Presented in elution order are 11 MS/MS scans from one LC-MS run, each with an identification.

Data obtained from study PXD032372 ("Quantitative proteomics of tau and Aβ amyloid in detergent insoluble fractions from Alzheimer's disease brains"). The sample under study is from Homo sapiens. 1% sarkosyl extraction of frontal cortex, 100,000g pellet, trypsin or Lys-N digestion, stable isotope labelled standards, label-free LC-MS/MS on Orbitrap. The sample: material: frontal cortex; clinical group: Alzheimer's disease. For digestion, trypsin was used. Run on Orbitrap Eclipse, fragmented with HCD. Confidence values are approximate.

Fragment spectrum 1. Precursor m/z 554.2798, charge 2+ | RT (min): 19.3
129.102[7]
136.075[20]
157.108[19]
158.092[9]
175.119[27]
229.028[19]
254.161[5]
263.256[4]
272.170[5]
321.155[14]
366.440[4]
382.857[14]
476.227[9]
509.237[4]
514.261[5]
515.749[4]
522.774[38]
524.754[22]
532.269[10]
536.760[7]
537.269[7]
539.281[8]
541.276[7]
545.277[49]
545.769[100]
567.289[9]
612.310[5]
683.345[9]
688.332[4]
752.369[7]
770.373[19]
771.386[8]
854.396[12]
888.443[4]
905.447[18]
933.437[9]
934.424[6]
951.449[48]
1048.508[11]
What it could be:
1. RPGTEAASYR 0.99
Peak identities:
545.77,precursor-NH3++
545.28,precursor-H2O++
951.45,y9+
175.12,y1+
136.08,immonium Y
770.37,b8+
157.11,y1-H2O+
905.45,a9+
321.16,y2-NH3+
854.40,y8+
933.44,b9+
683.35,b7+
158.09,y1-NH3+
567.29,y5+
476.23,y9++
541.28,b5+
752.37,b8-H2O+
934.42,y9-NH3+
612.31,b6+
254.16,b2+

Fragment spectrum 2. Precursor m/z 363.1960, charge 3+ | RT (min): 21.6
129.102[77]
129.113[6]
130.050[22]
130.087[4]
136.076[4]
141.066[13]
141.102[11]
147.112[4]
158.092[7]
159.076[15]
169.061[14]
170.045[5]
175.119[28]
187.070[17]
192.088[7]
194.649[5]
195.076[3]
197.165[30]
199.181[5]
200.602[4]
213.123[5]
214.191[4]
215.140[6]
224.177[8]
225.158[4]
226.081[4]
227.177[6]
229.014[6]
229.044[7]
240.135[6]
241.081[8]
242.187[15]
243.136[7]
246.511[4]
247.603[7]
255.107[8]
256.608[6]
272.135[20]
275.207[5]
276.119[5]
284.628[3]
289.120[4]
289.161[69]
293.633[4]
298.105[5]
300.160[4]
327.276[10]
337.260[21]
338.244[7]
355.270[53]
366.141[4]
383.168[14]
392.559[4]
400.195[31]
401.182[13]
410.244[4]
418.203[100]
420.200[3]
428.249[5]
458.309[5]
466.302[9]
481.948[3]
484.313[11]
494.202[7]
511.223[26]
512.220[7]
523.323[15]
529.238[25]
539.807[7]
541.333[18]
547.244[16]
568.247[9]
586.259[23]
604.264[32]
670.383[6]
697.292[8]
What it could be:
1. KLLEGEENR 0.99
Peak identities:
418.20,y3+
289.16,y2+
355.27,b3+
604.26,y5+
400.20,y3-H2O+
175.12,y1+
529.24,y4-H2O+
586.26,y5-H2O+
337.26,b3-H2O+
272.14,y2-NH3+
541.33,b5+
187.07,internal-EG
547.24,y4+
523.32,b5-H2O+
159.08,internal-EG-CO
242.19,b2+
169.06,internal-EG-H2O
401.18,y3-NH3+
484.31,b4+
327.28,a3+
466.30,b4-H2O+
224.18,b2-H2O+
338.24,b3-NH3+
158.09,y1-NH3+
243.14,internal-LE
227.18,internal-LL
215.14,internal-LE-CO
670.38,b6+
129.11,immonium R
199.18,internal-LL-CO
293.63,y5-H2O++
200.60,y3-H2O++
214.19,a2+
225.16,b2-NH3+

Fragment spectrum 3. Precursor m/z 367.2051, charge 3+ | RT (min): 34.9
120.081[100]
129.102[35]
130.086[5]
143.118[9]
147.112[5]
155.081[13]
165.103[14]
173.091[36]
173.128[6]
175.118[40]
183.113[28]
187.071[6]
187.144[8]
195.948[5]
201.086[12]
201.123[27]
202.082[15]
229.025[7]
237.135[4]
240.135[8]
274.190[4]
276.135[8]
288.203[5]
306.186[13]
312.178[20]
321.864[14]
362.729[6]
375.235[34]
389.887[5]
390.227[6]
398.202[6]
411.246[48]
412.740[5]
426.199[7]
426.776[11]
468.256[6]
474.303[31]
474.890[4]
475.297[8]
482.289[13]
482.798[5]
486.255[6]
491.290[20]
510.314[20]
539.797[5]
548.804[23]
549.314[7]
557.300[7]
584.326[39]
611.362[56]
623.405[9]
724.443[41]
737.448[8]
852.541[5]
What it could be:
1. FQSNLVVHR 0.99
Peak identities:
120.08,immonium F
411.25,y3+
175.12,y1+
510.31,y4+
312.18,y2+
623.41,y5+
737.45,y6+
276.14,b2+
468.26,y8-NH3++
412.74,y7++
Likely also present: AEVADEKLHVTVR (4+, m/z 367.45): b2+ 201.09, y2+ 274.19, y3+ 375.24, y4+ 474.30, y5+ 611.36, y6+ 724.44, y7+ 852.54

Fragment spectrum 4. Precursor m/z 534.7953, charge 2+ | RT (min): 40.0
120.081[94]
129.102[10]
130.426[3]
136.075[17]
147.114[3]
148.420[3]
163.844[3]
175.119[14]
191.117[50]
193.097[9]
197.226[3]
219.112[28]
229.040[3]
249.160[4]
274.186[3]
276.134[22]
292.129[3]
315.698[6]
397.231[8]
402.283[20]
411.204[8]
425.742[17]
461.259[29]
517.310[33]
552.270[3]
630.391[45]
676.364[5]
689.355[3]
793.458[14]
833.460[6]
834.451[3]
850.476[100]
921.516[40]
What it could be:
1. FAGYIDKVR 0.99
Peak identities:
850.48,y7+
120.08,immonium F
191.12,a2+
630.39,y5+
921.52,y8+
517.31,y4+
461.26,y8++
219.11,b2+
276.13,b3+
402.28,y3+
136.08,immonium Y
425.74,y7++
793.46,y6+
175.12,y1+
397.23,y6++
315.70,y5++
833.46,y7-NH3+
274.19,y2+
292.13,internal-AGY

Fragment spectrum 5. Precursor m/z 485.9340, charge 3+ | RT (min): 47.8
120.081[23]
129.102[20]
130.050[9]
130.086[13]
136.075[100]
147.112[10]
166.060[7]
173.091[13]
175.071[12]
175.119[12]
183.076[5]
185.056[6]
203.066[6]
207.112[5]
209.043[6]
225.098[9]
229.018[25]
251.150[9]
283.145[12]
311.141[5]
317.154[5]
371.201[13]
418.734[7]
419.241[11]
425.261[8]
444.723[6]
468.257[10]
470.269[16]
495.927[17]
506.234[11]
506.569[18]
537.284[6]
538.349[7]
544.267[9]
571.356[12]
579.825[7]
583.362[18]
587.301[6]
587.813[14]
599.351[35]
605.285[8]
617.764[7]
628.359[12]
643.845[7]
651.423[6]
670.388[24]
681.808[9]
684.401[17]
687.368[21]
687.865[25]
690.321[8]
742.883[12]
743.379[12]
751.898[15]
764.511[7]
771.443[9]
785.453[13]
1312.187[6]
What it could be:
1. EAPPC[+57.0215]HLLIIHR 0.90
Peak identities:
173.09,a2+
175.12,y1+
628.36,y10++
419.24,y10+++
425.26,y3+
538.35,y4+
579.83,y9++
764.51,y6+
651.42,y5+
183.08,b2-H2O+

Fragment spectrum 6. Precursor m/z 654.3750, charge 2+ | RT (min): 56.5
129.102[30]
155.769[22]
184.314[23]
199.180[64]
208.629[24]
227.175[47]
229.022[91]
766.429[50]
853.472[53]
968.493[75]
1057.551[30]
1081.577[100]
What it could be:
1. LLLDSGINAHVR 0.90
Peak identities:
1081.58,y10+
968.49,y9+
199.18,a2+
853.47,y8+
766.43,y7+
227.18,b2+

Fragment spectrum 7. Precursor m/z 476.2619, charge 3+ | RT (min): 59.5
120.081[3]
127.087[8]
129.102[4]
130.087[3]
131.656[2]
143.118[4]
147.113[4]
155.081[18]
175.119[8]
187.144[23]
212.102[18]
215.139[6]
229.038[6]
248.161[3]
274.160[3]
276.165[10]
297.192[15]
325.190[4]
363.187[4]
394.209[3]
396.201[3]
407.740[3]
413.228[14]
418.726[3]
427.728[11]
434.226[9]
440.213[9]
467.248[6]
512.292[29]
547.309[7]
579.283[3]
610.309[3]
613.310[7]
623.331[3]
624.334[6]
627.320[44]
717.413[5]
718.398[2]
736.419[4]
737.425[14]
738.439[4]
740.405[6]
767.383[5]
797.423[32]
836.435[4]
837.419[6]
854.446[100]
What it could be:
1. AFHGISPGLLASEK 0.90
Peak identities:
434.23,y4+
613.31,b6+
547.31,y5+
767.38,b8+
717.41,y7+
129.10,y1-H2O+
147.11,y1+
363.19,y3+
120.08,immonium F
130.09,y1-NH3+
407.74,y8++
274.16,y5++

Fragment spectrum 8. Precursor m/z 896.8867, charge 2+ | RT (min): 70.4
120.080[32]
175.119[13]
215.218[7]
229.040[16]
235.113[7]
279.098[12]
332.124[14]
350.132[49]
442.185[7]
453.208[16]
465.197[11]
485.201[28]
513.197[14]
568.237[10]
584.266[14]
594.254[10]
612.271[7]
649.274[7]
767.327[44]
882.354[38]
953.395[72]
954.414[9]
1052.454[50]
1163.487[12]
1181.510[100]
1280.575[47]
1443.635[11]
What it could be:
1. FSDYVEVADAQDYDR 0.99
Peak identities:
1181.51,y10+
953.40,y8+
1052.45,y9+
350.13,b3+
1280.58,y11+
767.33,y6+
882.35,y7+
120.08,immonium F
485.20,a4+
453.21,y3+
332.12,b3-H2O+
513.20,b4+
175.12,y1+
1163.49,y10-H2O+
279.10,internal-DY
1443.64,y12+
465.20,internal-SDYV
594.25,b5-H2O+
568.24,y4+
612.27,b5+

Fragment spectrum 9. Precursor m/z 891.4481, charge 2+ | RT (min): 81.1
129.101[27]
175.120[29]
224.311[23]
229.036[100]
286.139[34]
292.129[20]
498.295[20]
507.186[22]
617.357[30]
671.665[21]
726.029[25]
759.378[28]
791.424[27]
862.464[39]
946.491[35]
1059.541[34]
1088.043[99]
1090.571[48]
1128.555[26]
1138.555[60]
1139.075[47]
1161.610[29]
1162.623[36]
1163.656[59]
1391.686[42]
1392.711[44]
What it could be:
1. FSGVTEADLADTSVTLR 0.90
Peak identities:
1090.57,y10+
862.46,y8+
1162.62,y11+ isotope
175.12,y1+
1161.61,y11+
791.42,y7+
292.13,b3+

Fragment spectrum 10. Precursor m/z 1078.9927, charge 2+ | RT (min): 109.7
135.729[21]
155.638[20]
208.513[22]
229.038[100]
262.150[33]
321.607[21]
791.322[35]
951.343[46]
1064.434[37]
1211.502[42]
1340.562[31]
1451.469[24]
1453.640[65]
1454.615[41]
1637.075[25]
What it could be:
1. TLFDQVLEFLC[+57.0215]SPDDDSR 0.90
Peak identities:
1453.64,y12+
951.34,y8+
1211.50,y10+
1064.43,y9+
791.32,y7+
262.15,y2+
1340.56,y11+

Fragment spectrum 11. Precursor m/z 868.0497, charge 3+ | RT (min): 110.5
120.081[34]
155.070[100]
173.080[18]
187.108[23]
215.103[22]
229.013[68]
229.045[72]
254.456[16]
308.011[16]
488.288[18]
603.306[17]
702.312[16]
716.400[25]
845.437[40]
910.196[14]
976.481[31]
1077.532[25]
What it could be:
1. DVLDC[+57.0215]VVDEMDFSTMELDEALR 0.90
Peak identities:
845.44,y7+
120.08,immonium F
976.48,y8+
716.40,y6+
1077.53,y9+
187.11,a2+
215.10,b2+
488.29,y4+
603.31,y5+
702.31,b6+